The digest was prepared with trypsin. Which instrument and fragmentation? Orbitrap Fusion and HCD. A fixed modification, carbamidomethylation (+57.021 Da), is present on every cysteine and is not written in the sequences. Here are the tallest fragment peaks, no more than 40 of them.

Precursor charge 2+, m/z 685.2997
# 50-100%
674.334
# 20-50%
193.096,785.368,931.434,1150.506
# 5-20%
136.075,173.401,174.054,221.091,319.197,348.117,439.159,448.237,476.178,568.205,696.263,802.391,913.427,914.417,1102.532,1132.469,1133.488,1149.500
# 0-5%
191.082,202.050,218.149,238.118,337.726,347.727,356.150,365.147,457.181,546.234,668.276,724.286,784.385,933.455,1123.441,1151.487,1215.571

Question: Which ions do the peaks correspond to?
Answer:
| m/z | ion |
|---|---|
| 674.334 | y6 |
| 193.096 | a2 |
| 931.434 | y8 |
| 785.368 | y7-NH3 |
| 1150.506 | y9 iso1 |
| 1149.500 | y9 |
| 439.159 | b3 |
| 802.391 | y7 |
| 221.091 | b2 |
| 348.117 | int(W[Dioxidation]E) |
| 319.197 | y3 |
| 568.205 | b4 |
| 696.263 | b5 |
| 136.075 | Imm-Y |
| 1132.469 | y9-NH3 |
| 448.237 | y4 |
| 476.178 | int(W[Dioxidation]EQ) |
| 913.427 | y8-H2O |
| 914.417 | y8-NH3 |
| 784.385 | y7-H2O |
| 218.149 | y2 |

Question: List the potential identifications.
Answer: {"GYW[Dioxidation]EQPEETAK": "highly likely"}